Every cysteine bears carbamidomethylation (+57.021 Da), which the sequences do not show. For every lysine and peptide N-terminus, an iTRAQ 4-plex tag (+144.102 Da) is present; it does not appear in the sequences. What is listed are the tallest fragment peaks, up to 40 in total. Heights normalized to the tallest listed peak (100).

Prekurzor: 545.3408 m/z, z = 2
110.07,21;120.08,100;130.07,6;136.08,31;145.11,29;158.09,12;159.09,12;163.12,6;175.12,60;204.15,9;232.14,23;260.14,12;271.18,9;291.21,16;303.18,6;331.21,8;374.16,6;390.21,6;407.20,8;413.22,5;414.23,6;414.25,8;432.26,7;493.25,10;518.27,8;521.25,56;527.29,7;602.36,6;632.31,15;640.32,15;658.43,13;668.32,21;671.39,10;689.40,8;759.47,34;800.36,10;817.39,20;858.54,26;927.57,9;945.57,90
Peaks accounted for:
175.12: y1
759.47: y7
145.11: cleaved tag
858.54: y8
232.14: b1
658.43: y6
158.09: y1-17
671.39: b6-18
271.18: y2-17
204.15: a1
331.21: b2
414.25: b3-18
689.40: b6
432.26: b3
602.36: b5
Peptide matches:
1) SVTLGSILR (prob. 0.99)
PTMs: only the fixed ones
Monoisotopic mass: 1088.6675 Da
Precursor mass error: -0.5 ppm
Explained intensity: 34%
Backbone bonds with an ion: 6 of 8
Protein's organism: Mus musculus
Measured neutral mass: 1088.667 Da

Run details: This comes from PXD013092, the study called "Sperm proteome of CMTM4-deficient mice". Sample origin: Mus musculus. Proteolysis was carried out with trypsin. Analysis was carried out on Q Exactive.